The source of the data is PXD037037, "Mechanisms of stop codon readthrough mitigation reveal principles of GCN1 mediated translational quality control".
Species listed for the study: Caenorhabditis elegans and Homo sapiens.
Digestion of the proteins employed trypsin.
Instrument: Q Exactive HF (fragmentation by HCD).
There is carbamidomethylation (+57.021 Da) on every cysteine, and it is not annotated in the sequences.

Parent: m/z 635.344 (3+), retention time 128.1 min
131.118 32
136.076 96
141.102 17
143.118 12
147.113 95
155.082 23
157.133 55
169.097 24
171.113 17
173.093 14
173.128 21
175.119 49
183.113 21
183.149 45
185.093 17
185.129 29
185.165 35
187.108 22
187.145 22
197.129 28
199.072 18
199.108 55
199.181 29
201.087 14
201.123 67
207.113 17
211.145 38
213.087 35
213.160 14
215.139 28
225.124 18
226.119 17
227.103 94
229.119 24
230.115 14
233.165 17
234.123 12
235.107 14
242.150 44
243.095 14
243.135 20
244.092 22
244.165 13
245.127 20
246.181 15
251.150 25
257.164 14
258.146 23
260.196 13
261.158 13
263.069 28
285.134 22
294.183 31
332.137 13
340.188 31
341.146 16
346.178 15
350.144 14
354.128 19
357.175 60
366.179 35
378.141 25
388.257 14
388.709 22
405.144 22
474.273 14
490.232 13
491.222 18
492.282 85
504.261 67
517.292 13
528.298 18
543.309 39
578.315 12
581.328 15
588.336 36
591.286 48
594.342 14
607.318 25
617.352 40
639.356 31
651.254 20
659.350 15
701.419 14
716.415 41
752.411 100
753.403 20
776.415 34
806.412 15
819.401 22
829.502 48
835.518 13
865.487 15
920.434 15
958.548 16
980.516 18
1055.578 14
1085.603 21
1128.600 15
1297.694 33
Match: LQDIHPDPLVHFPTFK 0.99
PTMs: none | Monoisotopic mass: 1902.9992 Da | Matched intensity: 25% | Protein's organism: Caenorhabditis elegans | Observed mass: 1903.010 Da
Fragment matches: 147.11 y1, 225.12 b2-17, 242.15 b2, 294.18 y2, 346.18 internal FPT, 350.14 internal HPD, 357.18 b3, 366.18 internal DIH, 388.71 y6^2, 474.27 y4-18, 492.28 y4, 543.31 y9^2, 594.34 internal PLVHF, 607.32 b5, 639.36 y5, 659.35 internal PDPLVH, 776.42 y6, 819.40 b7, 1085.60 y9, 1128.60 b10, 1297.69 y11